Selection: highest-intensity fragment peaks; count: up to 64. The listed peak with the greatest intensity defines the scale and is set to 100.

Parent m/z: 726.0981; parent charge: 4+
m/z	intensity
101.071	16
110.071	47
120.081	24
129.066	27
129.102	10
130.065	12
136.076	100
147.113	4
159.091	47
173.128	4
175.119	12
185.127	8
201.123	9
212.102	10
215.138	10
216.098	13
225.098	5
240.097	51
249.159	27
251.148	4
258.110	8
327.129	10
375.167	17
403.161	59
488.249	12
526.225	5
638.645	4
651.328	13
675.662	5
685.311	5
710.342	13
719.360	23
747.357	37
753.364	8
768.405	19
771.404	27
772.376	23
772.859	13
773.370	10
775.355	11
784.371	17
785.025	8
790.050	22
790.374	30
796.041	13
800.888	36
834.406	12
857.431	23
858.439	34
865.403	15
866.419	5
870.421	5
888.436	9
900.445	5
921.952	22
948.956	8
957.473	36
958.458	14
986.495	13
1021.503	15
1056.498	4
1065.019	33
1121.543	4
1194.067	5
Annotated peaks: imm. Q at 101.071, imm. H at 110.071, imm. F at 120.081, imm. Y at 136.076, y1+ at 175.119, a2+ at 212.102, internal-QS at 216.098, b2+ at 240.097, internal-EQ at 258.110, a3+ at 375.167, b3+ at 403.161, y16+++ at 638.645, y18+++ at 710.342, y12++ at 719.360, y7+ at 768.405, y20+++ at 796.041, y13++ at 800.888, y14++ at 857.431, y8-NH3+ at 866.419, y15++ at 921.952, y16-NH3++ at 948.956, y16++ at 957.473, y17++ at 1021.503, y18-NH3++ at 1056.498, y18++ at 1065.019
Putative peptide: (pyro)-QQYIEQSQAEIYHNRFDAVQSAHR
Reliability: 99%
Lower-ranked matches: none
PTMs: cyclisation to pyroglutamate on the N-terminus | Matched intensity: 53% | Protein match: Complex I assembly factor TIMMDC1, mitochondrial (TIMMDC1, Q9NPL8) | Position in protein: 102-125 | Residues whose order the peaks leave open: Q1-Q2, E5-Q6, H13-D17, A18-H23

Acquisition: The sample comes from Homo sapiens. The digestion used trypsin. Fragmentation method: HCD.